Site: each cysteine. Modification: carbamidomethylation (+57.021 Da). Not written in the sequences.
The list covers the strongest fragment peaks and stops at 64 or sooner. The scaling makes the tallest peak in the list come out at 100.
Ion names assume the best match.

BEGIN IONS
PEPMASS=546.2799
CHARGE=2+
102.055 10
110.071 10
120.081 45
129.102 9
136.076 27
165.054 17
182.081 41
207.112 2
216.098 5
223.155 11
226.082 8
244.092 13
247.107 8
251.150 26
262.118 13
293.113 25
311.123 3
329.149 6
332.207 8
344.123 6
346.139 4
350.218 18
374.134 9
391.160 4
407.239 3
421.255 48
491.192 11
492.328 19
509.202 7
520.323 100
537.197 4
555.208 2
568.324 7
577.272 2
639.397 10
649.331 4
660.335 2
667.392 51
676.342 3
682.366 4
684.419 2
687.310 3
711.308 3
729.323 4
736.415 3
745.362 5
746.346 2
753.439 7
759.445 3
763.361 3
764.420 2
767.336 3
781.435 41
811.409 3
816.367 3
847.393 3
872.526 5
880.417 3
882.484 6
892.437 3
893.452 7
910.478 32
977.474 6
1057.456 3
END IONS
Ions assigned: 182.081 = y1 +Y; 311.123 = y2 +E; 251.150 = b2 +HL; 350.218 = b3 +V; 421.255 = b4 +A; 520.323 = b5 +V; 667.392 = b6 +F; 781.435 = b7 +N; 910.478 = b8 +E; 293.113 = y2-H2O; 555.208 = y4-NH3; 332.207 = b3-H2O; 893.452 = b8-NH3; 223.155 = a2; 492.328 = a5; 639.397 = a6; 753.439 = a7; 882.484 = a8; 216.098 = internal NE-CO; 226.082 = internal NE-H2O; 244.092 = internal NE; 262.118 = internal FN; 391.160 = internal FNE; 102.055 = immonium E; 110.071 = immonium H; 120.081 = immonium F; 136.076 = immonium Y
Best hit: HLVAVFNEY
Reliability: secure, 99%
Chemical formula: C52H74N12O14
Precursor error: +0.5 ppm
Share of listed intensity explained: 78%
Protein match: Annexin A11 (ANXA11, P50995)
Neutral mass: 1090.545 Da
Order not fixed by the main ion series: H1-L2

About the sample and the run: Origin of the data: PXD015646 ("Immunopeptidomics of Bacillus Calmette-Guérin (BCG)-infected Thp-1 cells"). Recorded for this sample: organism: Homo sapiens infected with Mycobacterium bovis BCG; strain: THP-1; material: macrophage-like cells (PMA-differentiated); treatment: infection with BCG-GFP; extract: HLA class I-bound peptides (W6/32 immunoprecipitation); fraction: pooled even HPLC fractions. Digestion: none; peptides measured without protease treatment. The measurements were made on Orbitrap Fusion Lumos.